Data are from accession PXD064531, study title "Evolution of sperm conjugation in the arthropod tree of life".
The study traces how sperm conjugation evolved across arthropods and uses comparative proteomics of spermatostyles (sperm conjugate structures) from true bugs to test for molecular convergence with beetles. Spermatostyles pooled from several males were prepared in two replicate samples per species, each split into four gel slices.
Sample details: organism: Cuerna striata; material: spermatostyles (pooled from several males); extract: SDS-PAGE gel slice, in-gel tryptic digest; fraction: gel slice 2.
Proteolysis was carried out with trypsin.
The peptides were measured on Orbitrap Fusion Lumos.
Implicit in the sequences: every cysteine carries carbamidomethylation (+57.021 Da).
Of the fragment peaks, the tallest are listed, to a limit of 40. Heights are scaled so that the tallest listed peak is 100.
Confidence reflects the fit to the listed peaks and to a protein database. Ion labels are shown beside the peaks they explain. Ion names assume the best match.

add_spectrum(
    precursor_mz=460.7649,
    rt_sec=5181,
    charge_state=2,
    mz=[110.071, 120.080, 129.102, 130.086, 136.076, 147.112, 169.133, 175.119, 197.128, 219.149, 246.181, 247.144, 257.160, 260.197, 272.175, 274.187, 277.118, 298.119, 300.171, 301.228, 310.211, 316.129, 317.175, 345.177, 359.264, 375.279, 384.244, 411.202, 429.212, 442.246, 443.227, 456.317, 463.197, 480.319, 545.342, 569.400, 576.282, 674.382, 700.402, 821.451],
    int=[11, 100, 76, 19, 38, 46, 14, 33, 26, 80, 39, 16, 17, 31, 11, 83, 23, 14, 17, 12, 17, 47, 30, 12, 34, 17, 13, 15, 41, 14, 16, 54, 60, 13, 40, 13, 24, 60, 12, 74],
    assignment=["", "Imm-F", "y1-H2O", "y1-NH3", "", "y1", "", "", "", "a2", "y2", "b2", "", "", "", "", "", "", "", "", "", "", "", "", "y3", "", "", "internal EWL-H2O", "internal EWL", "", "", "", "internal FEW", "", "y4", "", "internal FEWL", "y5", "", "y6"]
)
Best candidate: VFEWLVK (confidence 99%)
Modified residues: none; Formula: C47H69N9O10; Monoisotopic mass: 919.5167 Da; Error: -1.6 ppm; Matched intensity: 55%; Bond coverage: 6 of 6; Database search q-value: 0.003; Residues whose order the peaks leave open: none